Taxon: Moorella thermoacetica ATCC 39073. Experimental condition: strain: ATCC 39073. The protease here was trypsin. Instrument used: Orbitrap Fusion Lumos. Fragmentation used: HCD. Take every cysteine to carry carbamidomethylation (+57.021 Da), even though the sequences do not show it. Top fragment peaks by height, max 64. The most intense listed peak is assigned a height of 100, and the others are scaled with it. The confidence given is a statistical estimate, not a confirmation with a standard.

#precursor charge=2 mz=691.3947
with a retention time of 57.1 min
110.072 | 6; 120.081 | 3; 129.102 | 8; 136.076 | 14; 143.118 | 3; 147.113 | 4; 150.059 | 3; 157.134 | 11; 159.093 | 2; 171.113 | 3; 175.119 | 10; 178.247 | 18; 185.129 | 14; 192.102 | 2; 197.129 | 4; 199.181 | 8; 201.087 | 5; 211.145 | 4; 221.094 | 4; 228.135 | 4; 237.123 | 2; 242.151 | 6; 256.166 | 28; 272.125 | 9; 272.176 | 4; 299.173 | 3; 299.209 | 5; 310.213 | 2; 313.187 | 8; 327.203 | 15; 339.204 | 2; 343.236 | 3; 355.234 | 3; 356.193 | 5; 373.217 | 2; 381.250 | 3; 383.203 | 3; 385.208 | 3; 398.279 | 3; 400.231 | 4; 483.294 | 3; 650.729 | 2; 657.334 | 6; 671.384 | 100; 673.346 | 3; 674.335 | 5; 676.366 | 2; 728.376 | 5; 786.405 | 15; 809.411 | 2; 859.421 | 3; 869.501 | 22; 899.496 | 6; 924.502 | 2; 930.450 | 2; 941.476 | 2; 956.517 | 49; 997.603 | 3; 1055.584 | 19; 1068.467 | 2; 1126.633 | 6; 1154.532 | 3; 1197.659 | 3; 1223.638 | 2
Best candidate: ALAAVGLDPGAATVR
Chance of being right: 99%
Formula: C60H104N18O19 | Mass error: +1.7 ppm | Explained intensity: 59% | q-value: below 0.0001 | Observed mass: 1380.775 Da | Order not fixed by the main ion series: A1-L2, P9-V14
Assignments:
143.118	internal AV-CO
157.134	a2
171.113	internal AV
175.119	y1
185.129	b2
228.135	internal AVG
242.151	internal AAV
256.166	b3
299.173	internal AAVG
299.209	a4
327.203	b4
355.234	internal LAAV
385.208	internal VGLD
483.294	b6
671.384	y7
786.405	y8
899.496	y9
956.517	y10
1055.584	y11
1197.659	y13
Probable co-eluting peptide: LTSHLEQMQAAMAGAEPAGR (3+), giving y4 400.231, y7 657.334, b7 809.411, y10 930.450